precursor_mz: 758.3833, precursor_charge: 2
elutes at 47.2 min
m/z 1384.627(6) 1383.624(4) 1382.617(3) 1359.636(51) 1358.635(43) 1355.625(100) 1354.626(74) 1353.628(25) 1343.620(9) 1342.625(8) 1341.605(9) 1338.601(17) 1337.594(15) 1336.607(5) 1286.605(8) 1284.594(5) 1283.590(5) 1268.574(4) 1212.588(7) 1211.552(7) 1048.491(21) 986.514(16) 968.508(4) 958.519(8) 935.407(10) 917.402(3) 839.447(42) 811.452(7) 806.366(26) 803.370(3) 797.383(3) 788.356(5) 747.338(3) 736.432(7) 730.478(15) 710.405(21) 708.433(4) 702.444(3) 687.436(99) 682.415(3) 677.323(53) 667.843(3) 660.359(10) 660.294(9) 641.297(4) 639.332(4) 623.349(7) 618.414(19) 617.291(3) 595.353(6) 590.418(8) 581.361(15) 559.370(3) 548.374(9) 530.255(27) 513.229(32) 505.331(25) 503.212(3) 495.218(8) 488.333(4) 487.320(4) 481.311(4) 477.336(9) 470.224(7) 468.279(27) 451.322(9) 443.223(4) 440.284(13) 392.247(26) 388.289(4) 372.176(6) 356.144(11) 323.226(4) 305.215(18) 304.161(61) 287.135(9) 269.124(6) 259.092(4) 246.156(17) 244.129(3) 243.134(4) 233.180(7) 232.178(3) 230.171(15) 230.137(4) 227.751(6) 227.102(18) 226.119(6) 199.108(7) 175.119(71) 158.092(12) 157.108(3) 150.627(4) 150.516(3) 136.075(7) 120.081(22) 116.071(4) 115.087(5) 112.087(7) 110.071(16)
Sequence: [TMTpro]-YLEEFPEER
Reliability: very high
Modified residues: a TMTpro tag on the N-terminus | Explained intensity: 40% | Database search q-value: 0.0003 | Protein: Inositol-pentakisphosphate 2-kinase (IPPK, Q9H8X2) | Observed mass: 1514.752 Da | Stretches of unproven order: P6-E7
Marked peaks: 175.12 [y1], 304.16 [y2], 677.32 [y5], 839.45 [b4], 513.23 [y4-NH3], 530.26 [y4], 468.28 [b1], 806.37 [y6], 120.08 [F immonium], 710.41 [b3], 1048.49 [y8], 305.22 [tag ion], 986.51 [b5], 581.36 [b2], 440.28 [a1], 158.09 [y1-NH3], 356.14 [PEE internal], 935.41 [y7], 287.14 [y2-NH3], 660.29 [y5-NH3], 958.52 [a5], 136.08 [Y immonium], 112.09 [R-NH3 immonium], 811.45 [a4], 372.18 [LEE internal], 788.36 [y6-H2O], 968.51 [b5-H2O], 157.11 [y1-H2O], 503.21 [EEFP internal], 917.40 [y7-H2O]

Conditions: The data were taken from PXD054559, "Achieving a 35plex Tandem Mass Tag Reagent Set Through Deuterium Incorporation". Sample source (organism): Homo sapiens. Experimental condition: material: cells. Digest: trypsin. The peptide ions were fragmented by HCD.